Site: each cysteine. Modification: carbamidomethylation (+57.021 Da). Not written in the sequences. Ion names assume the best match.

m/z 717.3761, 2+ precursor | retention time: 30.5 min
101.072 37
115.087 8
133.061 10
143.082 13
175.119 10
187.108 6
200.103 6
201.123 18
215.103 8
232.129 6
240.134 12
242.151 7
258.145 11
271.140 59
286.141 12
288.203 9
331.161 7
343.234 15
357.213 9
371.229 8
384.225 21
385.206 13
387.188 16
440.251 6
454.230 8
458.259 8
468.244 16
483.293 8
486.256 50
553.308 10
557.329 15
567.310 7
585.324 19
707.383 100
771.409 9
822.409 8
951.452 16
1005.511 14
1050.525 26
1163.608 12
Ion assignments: 175.119 = y1, 553.308 = y5, 707.383 = y7, 822.409 = y8, 951.452 = y9, 1050.525 = y10, 1163.608 = y11, 143.082 = b2, 271.140 = b3, 384.225 = b4, 483.293 = b5, 115.087 = a2, 200.103 = internal AQ, 242.151 = internal QI, 101.072 = imm Q
Ranking:
1. AAQIVEDPGPPPSR [99%]
Bonds covered: 8 of 13; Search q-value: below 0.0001; Protein match: Serine/threonine protein kinase (MXAN_2586, Q1D968); Residues: 451-464; Taxon: Myxococcus xanthus; Precursor neutral mass: 1432.738 Da

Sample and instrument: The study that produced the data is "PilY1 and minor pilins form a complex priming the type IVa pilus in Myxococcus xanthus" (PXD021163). Biological source: Myxococcus xanthus DK 1622. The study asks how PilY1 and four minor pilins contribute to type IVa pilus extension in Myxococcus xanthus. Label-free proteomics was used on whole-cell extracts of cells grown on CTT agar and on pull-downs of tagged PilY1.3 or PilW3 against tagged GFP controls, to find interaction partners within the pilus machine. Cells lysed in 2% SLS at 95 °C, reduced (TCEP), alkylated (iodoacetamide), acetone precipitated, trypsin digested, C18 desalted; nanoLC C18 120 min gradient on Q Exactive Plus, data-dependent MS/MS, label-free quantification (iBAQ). Sample details: strain: DK1622 derivative. The digesting enzyme was trypsin.